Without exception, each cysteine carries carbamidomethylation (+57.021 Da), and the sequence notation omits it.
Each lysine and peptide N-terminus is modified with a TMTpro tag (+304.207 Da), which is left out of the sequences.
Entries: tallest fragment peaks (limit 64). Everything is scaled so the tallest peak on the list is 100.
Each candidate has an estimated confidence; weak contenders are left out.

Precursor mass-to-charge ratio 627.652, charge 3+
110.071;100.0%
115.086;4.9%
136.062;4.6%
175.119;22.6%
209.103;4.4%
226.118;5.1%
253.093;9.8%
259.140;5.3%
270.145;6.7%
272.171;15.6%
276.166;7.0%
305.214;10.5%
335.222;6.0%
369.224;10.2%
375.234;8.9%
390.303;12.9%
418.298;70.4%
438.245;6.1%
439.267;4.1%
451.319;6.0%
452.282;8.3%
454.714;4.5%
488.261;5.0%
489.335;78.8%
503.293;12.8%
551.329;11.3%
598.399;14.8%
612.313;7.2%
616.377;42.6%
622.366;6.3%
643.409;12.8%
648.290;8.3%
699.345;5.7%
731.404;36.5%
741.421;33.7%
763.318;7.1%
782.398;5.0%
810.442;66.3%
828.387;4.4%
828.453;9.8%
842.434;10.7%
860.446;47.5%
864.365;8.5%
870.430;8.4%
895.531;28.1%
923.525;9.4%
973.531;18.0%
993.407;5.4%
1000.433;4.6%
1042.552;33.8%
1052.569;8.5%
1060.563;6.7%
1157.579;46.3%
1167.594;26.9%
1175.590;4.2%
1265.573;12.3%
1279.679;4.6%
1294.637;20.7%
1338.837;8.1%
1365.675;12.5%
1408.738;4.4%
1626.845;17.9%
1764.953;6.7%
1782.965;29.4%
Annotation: 175.119 -> y1; 276.166 -> y2; 375.234 -> y3; 503.293 -> y4; 616.377 -> y5; 731.404 -> y6; 860.446 -> y7; 973.531 -> y8; 418.298 -> b1; 489.335 -> b2; 741.421 -> b4; 454.714 -> b5++; 1265.573 -> b8; 259.140 -> y2-NH3; 842.434 -> y7-H2O; 1042.552 -> y9-H3PO4; 1157.579 -> y10-H3PO4; 1294.637 -> y11-H3PO4; 1365.675 -> y12-H3PO4; 810.442 -> b5-H3PO4; 923.525 -> b6-H3PO4; 1052.569 -> b7-H3PO4; 1167.594 -> b8-H3PO4; 1408.738 -> b10-H3PO4; 390.303 -> a1; 598.399 -> a3; 209.103 -> AH internal; 253.093 -> HD internal; 110.071 -> imm. H; 305.214 -> intact tag
Candidate sequences:
1) LAHDS[+79.9663]LEDLQVTR [0.99]
Monoisotopic mass: 1879.9365 Da
Intensity explained: 73%
Bond coverage: 11 of 12
Neutral mass: 1879.934 Da
Residues whose order the peaks leave open: H3-D4

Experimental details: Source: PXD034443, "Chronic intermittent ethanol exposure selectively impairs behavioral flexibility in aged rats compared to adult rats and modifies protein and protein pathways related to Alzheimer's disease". Sample organism: Rattus norvegicus. Recorded for this sample: material: hippocampus; time: young adult (8 weeks old at start); extract: phosphopeptide enrichment; tmt mix: ethanol gavage and water gavage rats; fraction: 10. Protease used: trypsin. The measurements were made on Q Exactive HF.